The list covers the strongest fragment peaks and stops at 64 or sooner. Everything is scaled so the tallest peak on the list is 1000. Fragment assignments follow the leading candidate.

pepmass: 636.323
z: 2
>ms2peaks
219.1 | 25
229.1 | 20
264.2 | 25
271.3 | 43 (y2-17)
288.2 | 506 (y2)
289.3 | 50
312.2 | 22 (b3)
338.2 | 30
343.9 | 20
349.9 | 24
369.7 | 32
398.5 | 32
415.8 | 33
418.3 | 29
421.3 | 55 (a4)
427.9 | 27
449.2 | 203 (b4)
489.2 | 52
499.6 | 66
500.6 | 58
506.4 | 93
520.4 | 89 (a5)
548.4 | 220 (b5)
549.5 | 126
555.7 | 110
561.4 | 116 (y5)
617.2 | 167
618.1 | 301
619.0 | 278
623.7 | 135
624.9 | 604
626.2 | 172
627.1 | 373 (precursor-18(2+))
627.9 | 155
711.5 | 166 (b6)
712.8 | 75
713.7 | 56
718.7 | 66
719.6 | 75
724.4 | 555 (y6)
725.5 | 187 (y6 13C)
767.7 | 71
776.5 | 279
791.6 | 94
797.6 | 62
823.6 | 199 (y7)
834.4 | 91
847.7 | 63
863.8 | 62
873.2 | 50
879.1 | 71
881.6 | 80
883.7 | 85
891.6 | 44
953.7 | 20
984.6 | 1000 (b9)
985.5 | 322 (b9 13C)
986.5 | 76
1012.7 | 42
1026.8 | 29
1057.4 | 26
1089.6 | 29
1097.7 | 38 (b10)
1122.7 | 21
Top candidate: [-17.0265]-QSIHVYSADIR
ID confidence: strong
Mods: cyclisation to pyroglutamate on the N-terminus; Calculated mass: 1270.6306 Da; Bond coverage: 6 of 10; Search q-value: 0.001; Observed mass: 1270.631 Da; Stretches of unproven order: Q1-I3, S7-D9

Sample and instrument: The origin of the sample is Populus tremula x Populus alba. Sample conditions: strain: INRA 717-1B4; material: leaf; extract: chitin bead affinity pull-down, SDS-PAGE gel slice in-gel tryptic digest. Digest: trypsin. The measurements were made on LTQ Orbitrap Velos. Expect fragment mass errors of up to 0.5 m/z.